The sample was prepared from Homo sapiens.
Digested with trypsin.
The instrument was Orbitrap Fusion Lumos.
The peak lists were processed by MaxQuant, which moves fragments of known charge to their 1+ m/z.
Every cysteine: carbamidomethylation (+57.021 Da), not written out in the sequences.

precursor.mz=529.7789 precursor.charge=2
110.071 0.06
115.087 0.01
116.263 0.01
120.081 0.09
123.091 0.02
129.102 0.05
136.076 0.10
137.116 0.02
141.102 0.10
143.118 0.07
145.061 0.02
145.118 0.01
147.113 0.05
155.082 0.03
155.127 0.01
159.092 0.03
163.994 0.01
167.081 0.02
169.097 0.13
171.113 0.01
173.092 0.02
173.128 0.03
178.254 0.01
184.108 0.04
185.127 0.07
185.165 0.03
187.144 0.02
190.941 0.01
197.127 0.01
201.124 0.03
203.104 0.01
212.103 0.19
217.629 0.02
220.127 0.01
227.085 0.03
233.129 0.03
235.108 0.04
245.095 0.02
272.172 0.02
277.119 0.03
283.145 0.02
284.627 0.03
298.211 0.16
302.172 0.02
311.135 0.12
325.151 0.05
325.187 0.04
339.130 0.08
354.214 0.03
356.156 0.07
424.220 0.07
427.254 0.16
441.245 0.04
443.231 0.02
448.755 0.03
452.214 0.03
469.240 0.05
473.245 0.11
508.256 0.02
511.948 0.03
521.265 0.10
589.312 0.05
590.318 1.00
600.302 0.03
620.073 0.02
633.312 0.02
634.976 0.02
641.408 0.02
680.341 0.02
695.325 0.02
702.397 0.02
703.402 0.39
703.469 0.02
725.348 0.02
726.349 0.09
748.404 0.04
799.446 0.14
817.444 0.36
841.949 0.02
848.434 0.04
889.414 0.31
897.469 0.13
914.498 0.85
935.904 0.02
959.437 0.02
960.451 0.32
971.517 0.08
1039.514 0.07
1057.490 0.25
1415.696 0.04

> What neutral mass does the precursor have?
That works out to 1057.543 Da: (m/z − 1.00728) × 2.

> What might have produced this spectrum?
SGPNIYELR(+10.01) 99%

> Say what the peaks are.
* 136.076 = immonium Y
* 145.061 = b2
* 155.082 = internal-GP
* 184.108 = internal-PN-CO
* 185.127 = y1
* 212.103 = internal-PN
* 298.211 = y2
* 325.187 = internal-PNI
* 339.130 = b4-NH3
* 356.156 = b4
* 427.254 = y3
* 441.245 = a5
* 452.214 = b5-NH3
* 469.240 = b5
* 521.265 = p-NH3(2+)
* 590.318 = y4
* 703.402 = y5
* 817.444 = y6
* 897.469 = y7-NH3
* 914.498 = y7
* 971.517 = y8